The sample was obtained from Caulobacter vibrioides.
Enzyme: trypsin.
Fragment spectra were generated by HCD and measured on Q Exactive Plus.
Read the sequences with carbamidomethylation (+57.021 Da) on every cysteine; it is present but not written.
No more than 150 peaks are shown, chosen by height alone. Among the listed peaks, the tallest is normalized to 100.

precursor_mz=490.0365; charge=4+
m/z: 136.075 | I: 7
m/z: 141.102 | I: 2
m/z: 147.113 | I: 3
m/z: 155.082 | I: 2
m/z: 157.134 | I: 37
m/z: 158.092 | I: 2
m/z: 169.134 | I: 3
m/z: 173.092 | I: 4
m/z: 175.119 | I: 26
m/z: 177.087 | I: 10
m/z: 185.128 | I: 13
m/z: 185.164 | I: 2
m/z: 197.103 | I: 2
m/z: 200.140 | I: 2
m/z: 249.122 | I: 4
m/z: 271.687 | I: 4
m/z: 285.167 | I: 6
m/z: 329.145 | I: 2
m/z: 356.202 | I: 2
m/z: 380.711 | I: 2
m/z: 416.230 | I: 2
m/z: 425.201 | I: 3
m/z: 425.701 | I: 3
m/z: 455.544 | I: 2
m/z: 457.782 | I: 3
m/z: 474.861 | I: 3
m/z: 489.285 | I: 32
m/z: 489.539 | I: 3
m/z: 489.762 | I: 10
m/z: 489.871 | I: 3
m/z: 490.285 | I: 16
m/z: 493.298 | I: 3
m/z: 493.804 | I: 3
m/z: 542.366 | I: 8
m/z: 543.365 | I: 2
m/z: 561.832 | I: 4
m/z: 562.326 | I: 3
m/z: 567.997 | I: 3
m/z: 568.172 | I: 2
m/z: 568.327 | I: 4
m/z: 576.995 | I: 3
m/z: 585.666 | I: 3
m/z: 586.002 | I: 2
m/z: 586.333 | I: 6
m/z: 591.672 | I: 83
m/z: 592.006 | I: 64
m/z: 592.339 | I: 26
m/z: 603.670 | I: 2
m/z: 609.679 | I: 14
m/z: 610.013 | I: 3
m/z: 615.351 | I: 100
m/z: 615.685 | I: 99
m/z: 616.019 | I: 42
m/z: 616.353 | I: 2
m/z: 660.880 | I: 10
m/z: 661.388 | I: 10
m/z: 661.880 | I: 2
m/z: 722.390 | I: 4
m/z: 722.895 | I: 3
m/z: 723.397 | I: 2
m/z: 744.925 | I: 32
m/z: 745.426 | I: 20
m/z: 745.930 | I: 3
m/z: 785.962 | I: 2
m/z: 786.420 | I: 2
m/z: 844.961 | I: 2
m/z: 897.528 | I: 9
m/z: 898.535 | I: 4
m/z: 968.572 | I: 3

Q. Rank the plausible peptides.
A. LAAGRPAPTHAPRPLYLR (prob. 0.99)

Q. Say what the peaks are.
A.
imm. Y 136.075
a2 157.134
y1-NH3 158.092
y1 175.119
b2 185.128
int. AGR 285.167
int. AAGR 356.202
y7++ 457.782
y8++ 493.298
y8++ iso1 493.804
y9++ 561.832
y15+++ 567.997
y15+++ iso1 568.327
y16+++ 591.672
y16+++ iso1 592.006
y16+++ iso2 592.339
y17+++ 615.351
y17+++ iso1 615.685
y17+++ iso2 616.019
y17+++ iso3 616.353
y11++ 660.880
y13++ 744.925
y13++ iso1 745.426
y13++ iso2 745.930
y7-NH3 897.528
y7-NH3 iso1 898.535
y8-NH3 968.572

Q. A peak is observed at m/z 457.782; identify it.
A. The peak at m/z 457.782 is y7++: the last 7 residues (PRPLYLR), charge 2+.